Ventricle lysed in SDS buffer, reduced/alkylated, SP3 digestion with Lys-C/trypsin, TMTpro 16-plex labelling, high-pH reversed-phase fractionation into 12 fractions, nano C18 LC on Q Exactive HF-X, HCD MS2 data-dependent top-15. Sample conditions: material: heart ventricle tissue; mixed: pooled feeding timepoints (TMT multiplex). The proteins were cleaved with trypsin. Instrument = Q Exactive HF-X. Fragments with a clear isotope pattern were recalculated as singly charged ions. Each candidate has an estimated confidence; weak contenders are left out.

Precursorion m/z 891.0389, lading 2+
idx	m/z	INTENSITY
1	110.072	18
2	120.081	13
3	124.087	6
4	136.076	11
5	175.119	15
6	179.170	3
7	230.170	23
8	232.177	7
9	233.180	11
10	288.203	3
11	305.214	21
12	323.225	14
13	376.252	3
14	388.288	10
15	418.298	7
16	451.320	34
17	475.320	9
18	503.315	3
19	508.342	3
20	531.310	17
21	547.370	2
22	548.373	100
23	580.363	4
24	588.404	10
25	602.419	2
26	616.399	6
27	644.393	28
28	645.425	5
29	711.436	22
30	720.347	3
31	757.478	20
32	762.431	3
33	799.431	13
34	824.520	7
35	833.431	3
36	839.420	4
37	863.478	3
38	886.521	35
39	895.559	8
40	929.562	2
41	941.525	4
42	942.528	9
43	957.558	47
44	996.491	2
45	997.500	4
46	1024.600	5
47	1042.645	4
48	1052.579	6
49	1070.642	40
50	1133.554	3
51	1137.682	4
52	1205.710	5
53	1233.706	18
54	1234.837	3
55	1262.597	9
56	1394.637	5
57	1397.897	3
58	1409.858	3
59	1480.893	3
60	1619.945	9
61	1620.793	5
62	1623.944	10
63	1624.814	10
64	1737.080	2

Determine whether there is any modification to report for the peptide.
Yes. To report: a TMTpro tag on the N-terminus and a TMTpro tag on K10.

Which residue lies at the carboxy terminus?
K, that is, lysine.

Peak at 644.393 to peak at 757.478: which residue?
Gap of 113.085 observed, consistent with residue mass 113.084 for leucine or isoleucine (L/I).

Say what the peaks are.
{"451.320": "y1", "548.373": "y2", "1024.600": "y6", "1137.682": "y7", "531.310": "b2", "644.393": "b3", "757.478": "b4", "1233.706": "b8", "503.315": "a2", "616.399": "a3", "1205.710": "a8", "120.081": "immonium F", "305.214": "tag ion"}

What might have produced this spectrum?
- [+304.2071]-EPLISFLEPK[+304.2071] (95%)

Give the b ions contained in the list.
b2, b3, b4 and b8.

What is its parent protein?
Zinc finger homeobox protein 4 (ZFHX4, A0A9F5J7S4), residues 330 to 339.